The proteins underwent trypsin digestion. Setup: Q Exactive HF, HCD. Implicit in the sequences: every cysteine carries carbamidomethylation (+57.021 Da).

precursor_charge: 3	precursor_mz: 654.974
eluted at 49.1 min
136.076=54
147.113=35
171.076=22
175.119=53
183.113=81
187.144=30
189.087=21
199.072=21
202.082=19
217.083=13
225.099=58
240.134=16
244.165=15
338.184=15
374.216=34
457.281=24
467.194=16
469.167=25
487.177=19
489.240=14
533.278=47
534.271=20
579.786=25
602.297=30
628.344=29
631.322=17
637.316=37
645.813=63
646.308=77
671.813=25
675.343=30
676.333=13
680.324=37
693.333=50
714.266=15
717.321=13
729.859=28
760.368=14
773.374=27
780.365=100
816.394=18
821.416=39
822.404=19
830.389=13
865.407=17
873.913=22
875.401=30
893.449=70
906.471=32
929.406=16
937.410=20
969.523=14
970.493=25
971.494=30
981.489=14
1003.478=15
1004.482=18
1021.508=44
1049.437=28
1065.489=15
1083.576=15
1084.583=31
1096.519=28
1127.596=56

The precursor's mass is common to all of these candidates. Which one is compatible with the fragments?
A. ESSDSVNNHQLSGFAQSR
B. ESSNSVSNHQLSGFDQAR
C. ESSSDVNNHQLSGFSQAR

Option B. For the b and y ions, the match counts are 4 for A, 14 for B and 5 for C.

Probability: 99%
Peak assignments: {"175.119": "y1", "374.216": "y3", "489.240": "y4", "693.333": "y6", "780.365": "y7", "893.449": "y8", "1021.508": "y9", "579.786": "y10(2+)", "680.324": "y12(2+)", "729.859": "y13(2+)", "773.374": "y14(2+)", "830.389": "y15(2+)", "873.913": "y16(2+)", "217.083": "b2", "1004.482": "y9-17", "671.813": "y12-17(2+)", "865.407": "y16-17(2+)", "199.072": "b2-18", "487.177": "b5-18", "189.087": "a2"}